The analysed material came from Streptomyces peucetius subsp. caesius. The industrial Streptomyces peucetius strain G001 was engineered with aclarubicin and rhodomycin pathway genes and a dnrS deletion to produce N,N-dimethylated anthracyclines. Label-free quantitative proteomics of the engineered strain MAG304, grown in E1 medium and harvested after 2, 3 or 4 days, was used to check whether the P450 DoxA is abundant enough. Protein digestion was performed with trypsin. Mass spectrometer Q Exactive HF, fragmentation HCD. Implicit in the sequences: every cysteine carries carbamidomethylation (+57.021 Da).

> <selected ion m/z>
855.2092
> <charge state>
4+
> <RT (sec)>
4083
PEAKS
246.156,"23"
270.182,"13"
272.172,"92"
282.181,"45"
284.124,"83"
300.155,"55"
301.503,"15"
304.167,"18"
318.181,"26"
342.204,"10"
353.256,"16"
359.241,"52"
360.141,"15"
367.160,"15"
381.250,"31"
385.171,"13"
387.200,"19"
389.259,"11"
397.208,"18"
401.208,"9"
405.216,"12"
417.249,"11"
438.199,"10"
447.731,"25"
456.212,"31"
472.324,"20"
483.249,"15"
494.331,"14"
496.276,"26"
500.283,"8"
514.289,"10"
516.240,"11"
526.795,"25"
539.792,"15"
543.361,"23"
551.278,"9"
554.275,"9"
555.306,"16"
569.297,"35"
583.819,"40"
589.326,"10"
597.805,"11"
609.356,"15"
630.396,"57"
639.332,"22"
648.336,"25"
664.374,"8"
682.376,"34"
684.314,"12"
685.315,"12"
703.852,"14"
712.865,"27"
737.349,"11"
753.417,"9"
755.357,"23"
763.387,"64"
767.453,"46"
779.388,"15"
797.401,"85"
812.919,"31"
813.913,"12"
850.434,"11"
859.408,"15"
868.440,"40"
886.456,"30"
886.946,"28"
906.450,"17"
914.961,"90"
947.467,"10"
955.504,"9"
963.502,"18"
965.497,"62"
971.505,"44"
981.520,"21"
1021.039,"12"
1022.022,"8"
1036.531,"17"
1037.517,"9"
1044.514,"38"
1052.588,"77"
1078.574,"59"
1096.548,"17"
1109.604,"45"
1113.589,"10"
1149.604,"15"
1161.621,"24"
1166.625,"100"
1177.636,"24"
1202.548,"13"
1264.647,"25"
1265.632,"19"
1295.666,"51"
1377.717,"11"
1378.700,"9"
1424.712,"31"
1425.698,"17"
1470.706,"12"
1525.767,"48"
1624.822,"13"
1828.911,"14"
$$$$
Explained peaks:
y2: 246.156
y3: 359.241
y4: 472.324
y5: 543.361
y6: 630.396
y7: 767.453
y10: 1052.588
y10²⁺: 526.795
y11: 1109.604
y11²⁺: 555.306
y12: 1166.625
y12²⁺: 583.819
y13: 1295.666
y13²⁺: 648.336
y14: 1424.712
y14²⁺: 712.865
y15: 1525.767
y15²⁺: 763.387
y16: 1624.822
y16²⁺: 812.919
y17²⁺: 886.456
y18: 1828.911
y18²⁺: 914.961
y19²⁺: 971.505
y20²⁺: 1021.039
y23²⁺: 1161.621
b3: 300.155
b4: 397.208
b7: 684.314
b8: 755.357
b9: 868.440
b10: 981.520
b11: 1096.548
b13: 1264.647
b14: 1377.717
y12-NH3: 1149.604
y13-H2O²⁺: 639.332
y14-H2O²⁺: 703.852
y18-NH3²⁺: 906.450
b8-H2O: 737.349
b9-H2O: 850.434
b10-H2O: 963.502
int. VLG: 270.182
int. LAP: 282.181
int. PAD: 284.124
int. GFV: 304.167
int. LGF: 318.181
int. LLD: 342.204
int. TEE: 360.141
int. PALV: 381.250
int. PADT: 385.171
int. GFVT: 405.216
int. VLGF: 417.249
int. PADTA: 456.212
int. PALVL: 494.331
Candidate: DLAPADTALLDPALVLGFVTEEGGPTSHSAILAR (99%)
Chemical formula: C152H245N39O50
Monoisotopic mass: 3416.7828 Da
Precursor error: +7.3 ppm
Bond coverage: 25 of 33
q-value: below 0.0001
Source protein: Phosphoenolpyruvate-protein phosphotransferase (ptsP, A0ABY6I2E0)
Residues: 159-192
Species: Streptomyces peucetius
Precursor neutral mass: 3416.808 Da